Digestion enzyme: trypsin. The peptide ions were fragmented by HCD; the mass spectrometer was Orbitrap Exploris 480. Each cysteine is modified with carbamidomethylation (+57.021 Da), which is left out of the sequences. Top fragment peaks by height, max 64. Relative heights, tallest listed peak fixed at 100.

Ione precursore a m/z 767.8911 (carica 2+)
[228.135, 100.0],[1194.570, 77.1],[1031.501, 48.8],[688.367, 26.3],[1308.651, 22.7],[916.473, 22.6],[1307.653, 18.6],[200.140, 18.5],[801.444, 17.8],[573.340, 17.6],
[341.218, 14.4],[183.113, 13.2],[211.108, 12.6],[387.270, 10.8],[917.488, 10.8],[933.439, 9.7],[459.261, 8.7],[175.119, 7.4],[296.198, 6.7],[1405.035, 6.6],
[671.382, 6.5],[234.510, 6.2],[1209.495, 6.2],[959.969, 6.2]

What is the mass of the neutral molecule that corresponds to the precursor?
Neutral mass = 2 × (m/z − 1.00728) = 1533.768 Da.

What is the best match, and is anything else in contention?
- LNIYDDIDADVLR - almost certain

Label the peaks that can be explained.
{"y1 +R": 175.119, "y3 +VL": 387.270, "y5 +AD": 573.340, "y6 +D": 688.367, "y7 +I": 801.444, "y8 +D": 916.473, "y9 +D": 1031.501, "y10 +Y": 1194.570, "y11 +I": 1307.653, "b2 +LN": 228.135, "b3 +I": 341.218, "b2-NH3": 211.108, "a2": 200.140, "y11 M+1": 1308.651}